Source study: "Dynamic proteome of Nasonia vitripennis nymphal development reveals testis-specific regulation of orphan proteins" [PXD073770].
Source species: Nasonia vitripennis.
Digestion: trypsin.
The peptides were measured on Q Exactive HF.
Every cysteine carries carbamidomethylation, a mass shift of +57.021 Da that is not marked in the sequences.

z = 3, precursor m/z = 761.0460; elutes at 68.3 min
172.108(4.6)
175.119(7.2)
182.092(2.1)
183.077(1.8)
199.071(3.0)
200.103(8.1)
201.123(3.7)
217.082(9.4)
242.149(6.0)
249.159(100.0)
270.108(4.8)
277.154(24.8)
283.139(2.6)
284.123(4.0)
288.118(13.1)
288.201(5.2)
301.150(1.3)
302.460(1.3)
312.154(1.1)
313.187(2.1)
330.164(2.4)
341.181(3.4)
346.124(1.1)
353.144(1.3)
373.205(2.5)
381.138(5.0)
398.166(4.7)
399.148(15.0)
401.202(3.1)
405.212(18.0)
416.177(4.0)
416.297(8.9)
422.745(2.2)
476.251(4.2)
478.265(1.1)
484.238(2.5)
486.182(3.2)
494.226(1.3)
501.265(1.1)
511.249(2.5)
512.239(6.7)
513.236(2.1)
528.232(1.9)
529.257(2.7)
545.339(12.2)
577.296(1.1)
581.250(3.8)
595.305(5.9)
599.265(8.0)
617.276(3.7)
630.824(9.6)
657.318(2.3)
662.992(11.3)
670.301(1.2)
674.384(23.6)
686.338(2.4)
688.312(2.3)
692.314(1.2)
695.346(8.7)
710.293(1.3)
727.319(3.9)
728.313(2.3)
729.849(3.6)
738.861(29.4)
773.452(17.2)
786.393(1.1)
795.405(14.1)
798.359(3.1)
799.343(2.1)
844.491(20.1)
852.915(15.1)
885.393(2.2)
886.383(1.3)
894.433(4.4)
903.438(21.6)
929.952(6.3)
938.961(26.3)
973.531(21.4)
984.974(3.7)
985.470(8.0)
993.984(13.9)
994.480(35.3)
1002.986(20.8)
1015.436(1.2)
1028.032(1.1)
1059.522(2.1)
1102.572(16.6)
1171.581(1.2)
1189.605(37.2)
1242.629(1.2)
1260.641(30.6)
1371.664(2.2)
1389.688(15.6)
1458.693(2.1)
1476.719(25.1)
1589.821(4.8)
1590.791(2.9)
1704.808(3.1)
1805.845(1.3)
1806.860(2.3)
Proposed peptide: YIQATDLSEASEEAVEEKLR (0.99)
Formula: C97H157N25O38
Calculated monoisotopic mass: 2280.1121 Da
Precursor error: +1.8 ppm
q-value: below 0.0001
Protein match: ADF-H domain-containing protein (100113672, A0A7M7LJ61)
Organism: Nasonia vitripennis
Order not fixed by the main ion series: none
Matched peaks: 175.12: y1 +R; 288.20: y2 +L; 416.30: y3 +K; 545.34: y4 +E; 674.38: y5 +E; 773.45: y6 +V; 844.49: y7 +A; 422.75: y7++; 973.53: y8 +E; 1102.57: y9 +E; 1189.61: y10 +S; 595.31: y10++; 1260.64: y11 +A; 630.82: y11++; 1389.69: y12 +E; 695.35: y12++; 1476.72: y13 +S; 738.86: y13++; 1589.82: y14 +L; 795.41: y14++; 1704.81: y15 +D; 852.92: y15++; 903.44: y16++ +T; 938.96: y17++ +A; 1002.99: y18++ +Q; 1059.52: y19++ +I; 277.15: b2 +YI; 405.21: b3 +Q; 476.25: b4 +A; 577.30: b5 +T; 692.31: b6 +D; 478.27: y8-H2O++; 1171.58: y10-H2O; 1242.63: y11-H2O; 1371.66: y12-H2O; 686.34: y12-H2O++; 1458.69: y13-H2O; 729.85: y13-H2O++; 786.39: y14-H2O++; 894.43: y16-H2O++; 929.95: y17-H2O++; 993.98: y18-H2O++; 994.48: y18-NH3++; 249.16: a2; 172.11: internal-QA-CO; 199.07: internal-TD-H2O; 200.10: internal-QA; 201.12: internal-LS; 217.08: internal-TD; 242.15: internal-IQ; 270.11: internal-ATD-H2O; 283.14: internal-QAT-H2O; 288.12: internal-ATD; 301.15: internal-QAT; 312.15: internal-TDL-H2O; 313.19: internal-IQA; 330.16: internal-TDL; 346.12: internal-SEE; 401.20: internal-ATDL; 416.18: internal-QATD